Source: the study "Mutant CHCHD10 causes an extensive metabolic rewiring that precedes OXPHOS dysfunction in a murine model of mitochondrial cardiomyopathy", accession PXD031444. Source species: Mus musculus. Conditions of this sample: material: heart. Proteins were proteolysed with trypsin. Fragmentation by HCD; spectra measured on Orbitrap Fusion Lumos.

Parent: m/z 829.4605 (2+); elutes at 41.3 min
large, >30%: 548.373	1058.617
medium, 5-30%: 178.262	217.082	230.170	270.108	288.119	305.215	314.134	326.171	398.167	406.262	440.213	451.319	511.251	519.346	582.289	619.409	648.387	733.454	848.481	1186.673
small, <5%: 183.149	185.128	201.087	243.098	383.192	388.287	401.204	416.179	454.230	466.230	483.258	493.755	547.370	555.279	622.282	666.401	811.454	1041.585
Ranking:
#1 SEALAGAPLDNAPK[TMTpro] (confidence 99%)
Modified residues: a TMTpro tag on K14 | Calculated mass: 1656.9007 Da | Mass error: +3.4 ppm | Matched intensity: 73% | Bond coverage: 10 of 13 | Measured neutral mass: 1656.906 Da | Stretches of unproven order: S1-E2, G6-A7, P8-L9
Ion assignments: {"y1": 451.319, "y2": 548.373, "y3": 619.409, "y4": 733.454, "y5": 848.481, "y7": 1058.617, "y9": 1186.673, "b2": 217.082, "b3": 288.119, "b4": 401.204, "y7-NH3": 1041.585, "b3-H2O": 270.108, "b4-H2O": 383.192, "b5-H2O": 454.230, "b6-H2O": 511.251, "b7-H2O": 582.289, "internal AL": 185.128, "internal EA": 201.087, "internal PLD": 326.171, "internal DNAP": 398.167, "internal PLDN": 440.213, "whole tag": 305.215}